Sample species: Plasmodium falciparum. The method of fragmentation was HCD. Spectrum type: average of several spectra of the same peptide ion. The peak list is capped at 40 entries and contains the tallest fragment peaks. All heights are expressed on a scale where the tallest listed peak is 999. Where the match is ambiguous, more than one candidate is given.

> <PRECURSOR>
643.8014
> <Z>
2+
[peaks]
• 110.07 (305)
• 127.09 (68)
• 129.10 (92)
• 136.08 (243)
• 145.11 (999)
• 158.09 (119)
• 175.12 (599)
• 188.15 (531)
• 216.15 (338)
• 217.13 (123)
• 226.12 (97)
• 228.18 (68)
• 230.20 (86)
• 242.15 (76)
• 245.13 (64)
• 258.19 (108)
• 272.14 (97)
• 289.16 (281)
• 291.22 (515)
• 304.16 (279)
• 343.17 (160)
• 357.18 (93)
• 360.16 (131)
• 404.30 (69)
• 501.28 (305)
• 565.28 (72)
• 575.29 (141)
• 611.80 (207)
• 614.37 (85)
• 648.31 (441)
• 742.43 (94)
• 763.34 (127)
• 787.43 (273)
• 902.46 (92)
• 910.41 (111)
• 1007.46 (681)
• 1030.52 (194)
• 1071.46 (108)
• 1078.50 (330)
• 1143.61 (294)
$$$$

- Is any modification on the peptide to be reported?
  Reportable modification: yes; an iTRAQ 4-plex tag on the N-terminus and oxidation on M5.

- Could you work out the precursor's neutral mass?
  The expression (m/z − 1.00728) × 2 evaluates to 1285.588 Da.

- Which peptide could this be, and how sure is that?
  (itraq4)-APFDM(ox)FENR
Est. probability: 99%

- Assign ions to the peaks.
  145.11 tag ion
158.09 y1-NH3
175.12 y1
188.15 a1
216.15 b1
272.14 y2-NH3
289.16 y2
360.16 internal PFD
565.28 y4
575.29 b4
611.80 p-CH4SO^2
648.31 y5-CH4SO
763.34 y6-CH4SO
910.41 y7-CH4SO
1007.46 y8-CH4SO
1071.46 y8

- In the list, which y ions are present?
  y1, y2, y4 and y8.

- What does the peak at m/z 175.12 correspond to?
  The m/z 175.12 peak is y1, meaning the last residue (R), charge 1+.

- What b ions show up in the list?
  b1 and b4.